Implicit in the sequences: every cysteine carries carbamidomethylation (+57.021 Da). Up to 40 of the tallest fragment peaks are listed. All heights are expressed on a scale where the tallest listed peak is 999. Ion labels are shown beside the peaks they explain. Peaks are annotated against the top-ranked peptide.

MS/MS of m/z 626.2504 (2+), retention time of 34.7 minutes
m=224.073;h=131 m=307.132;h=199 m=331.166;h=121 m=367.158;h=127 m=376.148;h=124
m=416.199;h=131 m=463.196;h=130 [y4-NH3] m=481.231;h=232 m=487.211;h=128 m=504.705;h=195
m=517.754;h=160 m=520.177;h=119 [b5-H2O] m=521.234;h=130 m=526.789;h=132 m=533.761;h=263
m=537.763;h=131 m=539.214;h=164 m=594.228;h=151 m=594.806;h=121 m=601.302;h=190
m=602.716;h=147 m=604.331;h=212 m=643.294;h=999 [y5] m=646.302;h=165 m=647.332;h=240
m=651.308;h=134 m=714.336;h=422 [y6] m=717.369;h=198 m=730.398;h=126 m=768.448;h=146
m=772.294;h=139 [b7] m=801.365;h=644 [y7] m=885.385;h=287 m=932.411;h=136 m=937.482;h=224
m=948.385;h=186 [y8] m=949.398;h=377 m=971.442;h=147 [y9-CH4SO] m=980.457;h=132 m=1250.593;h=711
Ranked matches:
- DTSM[+15.9949]SAYMSSR: 99%
Calculated mass: 1250.4907 Da | Explained intensity: 31% | Protein's organism: Schizosaccharomyces pombe | Measured neutral mass: 1250.486 Da | Order not fixed by the main ion series: D1-S3, M8-R11

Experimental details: The sample was obtained from Schizosaccharomyces pombe 927. Experimental condition: material: mitochondria; extract: anti-cMyc immunoprecipitate. The proteins had been digested by trypsin. The experiment used timsTOF Pro as its mass spectrometer.